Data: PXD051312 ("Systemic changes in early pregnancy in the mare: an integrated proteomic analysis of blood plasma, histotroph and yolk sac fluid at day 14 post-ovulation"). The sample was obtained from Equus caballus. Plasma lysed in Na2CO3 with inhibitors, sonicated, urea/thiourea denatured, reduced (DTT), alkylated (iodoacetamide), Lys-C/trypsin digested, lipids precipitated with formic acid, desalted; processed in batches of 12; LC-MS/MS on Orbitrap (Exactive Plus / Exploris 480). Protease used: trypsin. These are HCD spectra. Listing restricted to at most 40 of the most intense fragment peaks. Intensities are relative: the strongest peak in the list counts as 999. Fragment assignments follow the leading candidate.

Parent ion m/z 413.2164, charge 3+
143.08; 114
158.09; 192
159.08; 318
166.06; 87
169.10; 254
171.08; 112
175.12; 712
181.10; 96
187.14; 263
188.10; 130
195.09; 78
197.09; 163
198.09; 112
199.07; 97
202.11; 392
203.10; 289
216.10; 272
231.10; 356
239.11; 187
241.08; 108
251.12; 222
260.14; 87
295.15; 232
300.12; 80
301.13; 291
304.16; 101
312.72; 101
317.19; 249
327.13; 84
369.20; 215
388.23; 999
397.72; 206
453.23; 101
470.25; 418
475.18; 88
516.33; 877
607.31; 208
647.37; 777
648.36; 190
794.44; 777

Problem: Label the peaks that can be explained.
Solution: {"y1": 175.12, "y3": 317.19, "y4": 388.23, "y5": 516.33, "y6": 647.37, "y7": 794.44, "y7^2": 397.72, "y1-NH3": 158.09, "y8-H2O^2": 453.23, "b2-NH3": 197.09, "AA internal": 143.08, "NT-CO internal": 188.10, "NT-H2O internal": 198.09, "TE-CO internal": 203.10, "NT internal": 216.10, "TE internal": 231.10, "MK internal": 260.14}

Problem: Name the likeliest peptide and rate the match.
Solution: VNTEFMKAAAR
Assignment confidence: firm
Other candidates: none

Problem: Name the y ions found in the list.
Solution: y1, y3, y4, y5, y6 and y7.

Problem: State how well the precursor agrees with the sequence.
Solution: Theory gives m/z 413.2168; the error is then -0.9 ppm.

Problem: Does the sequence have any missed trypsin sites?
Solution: The number of missed sites is 1: after K7.